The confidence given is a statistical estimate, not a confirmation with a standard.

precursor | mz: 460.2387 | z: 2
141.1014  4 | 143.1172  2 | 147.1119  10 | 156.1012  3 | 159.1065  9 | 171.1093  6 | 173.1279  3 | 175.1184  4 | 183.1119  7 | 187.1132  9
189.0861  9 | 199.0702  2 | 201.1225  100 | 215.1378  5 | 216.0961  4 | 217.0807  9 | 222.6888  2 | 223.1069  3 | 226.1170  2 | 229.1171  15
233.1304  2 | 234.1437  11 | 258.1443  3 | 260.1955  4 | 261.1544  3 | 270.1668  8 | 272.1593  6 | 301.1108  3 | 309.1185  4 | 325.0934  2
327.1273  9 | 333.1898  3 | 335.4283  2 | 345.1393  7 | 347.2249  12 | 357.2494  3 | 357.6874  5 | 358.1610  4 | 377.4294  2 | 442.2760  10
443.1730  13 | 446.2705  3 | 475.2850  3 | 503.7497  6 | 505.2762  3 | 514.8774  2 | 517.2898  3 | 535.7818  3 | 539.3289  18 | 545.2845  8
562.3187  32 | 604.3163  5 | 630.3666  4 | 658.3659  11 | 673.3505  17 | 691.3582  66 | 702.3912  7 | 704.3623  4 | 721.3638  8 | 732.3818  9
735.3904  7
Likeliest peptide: DLESQLSK
Certainty: 99%
Mods: none
Calculated mass: 918.4658 Da
Bond coverage: 6 of 7
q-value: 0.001
Neutral mass: 918.463 Da
Stretches of unproven order: D1-L2
Ions assigned: 147.1119 -> y1, 189.0861 -> int ES-CO, 199.0702 -> int ES-H2O, 201.1225 -> a2, 216.0961 -> int SQ, 217.0807 -> int ES, 229.1171 -> b2, 234.1437 -> y2, 327.1273 -> int ESQ-H2O, 345.1393 -> int ESQ, 347.2249 -> y3, 358.1610 -> b3, 475.2850 -> y4, 545.2845 -> y5-NH3, 562.3187 -> y5, 673.3505 -> y6-H2O, 691.3582 -> y6

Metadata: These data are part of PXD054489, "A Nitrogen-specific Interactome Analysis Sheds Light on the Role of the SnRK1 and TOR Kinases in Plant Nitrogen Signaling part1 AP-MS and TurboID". Sample species: Arabidopsis thaliana. The study maps nitrogen-dependent interactomes of the SnRK1 and TOR kinase complexes in Arabidopsis PSB-D cell suspension cultures. Bait fusions were analysed by GSrhino affinity purification or TurboID proximity labeling, in triplicate, under 48 h nitrogen starvation or after 1 mM KNO3 repletion (15 min or 1 h), with wild-type or GFP-TurboID negative controls. The sample: strain: PSB-D cell culture; material: cell suspension culture cells. Protease: trypsin. The spectra were recorded on Q Exactive.